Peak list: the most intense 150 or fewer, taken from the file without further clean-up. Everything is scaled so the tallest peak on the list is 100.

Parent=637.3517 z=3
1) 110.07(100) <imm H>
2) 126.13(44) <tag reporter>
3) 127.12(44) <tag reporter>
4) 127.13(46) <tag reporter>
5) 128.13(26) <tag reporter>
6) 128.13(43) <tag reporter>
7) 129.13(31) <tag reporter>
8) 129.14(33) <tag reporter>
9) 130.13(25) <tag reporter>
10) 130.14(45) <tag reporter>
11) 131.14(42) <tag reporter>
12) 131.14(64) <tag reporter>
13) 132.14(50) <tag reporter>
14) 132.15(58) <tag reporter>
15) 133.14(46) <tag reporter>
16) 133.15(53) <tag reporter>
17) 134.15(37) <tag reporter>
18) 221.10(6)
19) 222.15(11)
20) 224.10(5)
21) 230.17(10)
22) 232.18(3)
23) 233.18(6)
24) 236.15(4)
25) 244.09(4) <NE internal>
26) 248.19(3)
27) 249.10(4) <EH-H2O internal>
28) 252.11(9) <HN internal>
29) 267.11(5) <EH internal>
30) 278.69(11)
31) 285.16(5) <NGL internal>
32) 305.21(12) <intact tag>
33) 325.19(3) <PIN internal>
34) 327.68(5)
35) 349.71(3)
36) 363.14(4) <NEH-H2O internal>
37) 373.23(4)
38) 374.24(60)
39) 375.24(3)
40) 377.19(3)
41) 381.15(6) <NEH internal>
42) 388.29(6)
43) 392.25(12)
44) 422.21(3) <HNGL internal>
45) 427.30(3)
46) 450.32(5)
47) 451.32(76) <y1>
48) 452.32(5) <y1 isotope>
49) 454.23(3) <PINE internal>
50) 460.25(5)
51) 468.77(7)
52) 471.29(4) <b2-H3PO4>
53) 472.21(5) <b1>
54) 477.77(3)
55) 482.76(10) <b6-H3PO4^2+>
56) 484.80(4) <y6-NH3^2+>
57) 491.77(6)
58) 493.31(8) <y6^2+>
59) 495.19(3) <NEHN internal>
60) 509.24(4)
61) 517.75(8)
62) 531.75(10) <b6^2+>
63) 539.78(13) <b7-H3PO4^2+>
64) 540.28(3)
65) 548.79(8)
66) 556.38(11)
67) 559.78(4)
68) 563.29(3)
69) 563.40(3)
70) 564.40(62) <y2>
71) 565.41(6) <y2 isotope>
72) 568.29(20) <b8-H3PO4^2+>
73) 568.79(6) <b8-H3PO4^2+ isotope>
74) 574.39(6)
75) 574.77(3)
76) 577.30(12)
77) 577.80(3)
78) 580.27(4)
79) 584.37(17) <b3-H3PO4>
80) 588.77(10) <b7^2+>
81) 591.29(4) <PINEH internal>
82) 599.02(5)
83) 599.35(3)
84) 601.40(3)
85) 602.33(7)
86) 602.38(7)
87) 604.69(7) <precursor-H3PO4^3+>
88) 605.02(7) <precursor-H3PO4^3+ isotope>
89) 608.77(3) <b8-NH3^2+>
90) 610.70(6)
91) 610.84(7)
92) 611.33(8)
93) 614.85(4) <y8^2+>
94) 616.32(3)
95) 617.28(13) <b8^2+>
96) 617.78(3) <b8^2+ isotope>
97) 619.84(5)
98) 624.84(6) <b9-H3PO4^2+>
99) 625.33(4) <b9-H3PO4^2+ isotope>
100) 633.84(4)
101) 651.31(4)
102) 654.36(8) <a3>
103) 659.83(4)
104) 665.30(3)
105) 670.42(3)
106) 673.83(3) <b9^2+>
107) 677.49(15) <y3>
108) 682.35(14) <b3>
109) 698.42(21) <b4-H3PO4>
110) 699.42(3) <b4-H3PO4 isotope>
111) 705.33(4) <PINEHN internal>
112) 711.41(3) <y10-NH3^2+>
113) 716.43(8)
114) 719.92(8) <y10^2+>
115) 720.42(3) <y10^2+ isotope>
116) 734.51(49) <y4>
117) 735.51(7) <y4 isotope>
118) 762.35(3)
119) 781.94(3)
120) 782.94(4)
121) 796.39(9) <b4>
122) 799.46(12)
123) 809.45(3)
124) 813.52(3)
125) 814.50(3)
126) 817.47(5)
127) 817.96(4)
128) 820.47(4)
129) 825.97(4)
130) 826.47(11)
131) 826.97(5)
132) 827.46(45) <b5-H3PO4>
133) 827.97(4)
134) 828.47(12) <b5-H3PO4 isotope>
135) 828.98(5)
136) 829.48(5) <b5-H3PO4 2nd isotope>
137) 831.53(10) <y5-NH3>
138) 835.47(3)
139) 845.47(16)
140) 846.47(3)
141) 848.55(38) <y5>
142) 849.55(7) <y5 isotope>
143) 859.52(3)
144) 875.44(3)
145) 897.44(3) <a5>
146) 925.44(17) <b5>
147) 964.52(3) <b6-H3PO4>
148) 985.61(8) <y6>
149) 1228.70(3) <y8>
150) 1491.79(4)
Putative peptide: (tmtpro)-S(ph)PINEHNGLIK(tmtpro) [99%]
PTMs: a TMTpro tag on the N-terminus, phosphorylation on S1 and a TMTpro tag on K11 | Elemental formula: C69[13C]14H139N18[15N]4O26P | Theoretical neutral mass: 1909.0320 Da | Share of listed intensity explained: 77% | Bonds covered: 9 of 10 | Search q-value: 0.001 | Protein: Fibronectin type-III domain-containing protein 3A (FNDC3A, Q9Y2H6) | Organism: Homo sapiens | Measured neutral mass: 1909.033 Da | Specificity: one end was not made by the enzyme

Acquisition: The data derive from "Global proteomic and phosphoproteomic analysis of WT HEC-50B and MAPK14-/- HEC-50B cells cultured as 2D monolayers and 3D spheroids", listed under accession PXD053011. Sample: Homo sapiens. Sample conditions: strain: HEC-50B; material: cells; time: 12 days culture; extract: phosphopeptides (Fe-NTA enrichment); mixed conditions: wild type and MAPK14 knockout, 2D monolayer and 3D spheroid; fraction: 3. The proteins had been digested by trypsin. Instrument: Orbitrap Exploris 480; fragmentation: HCD.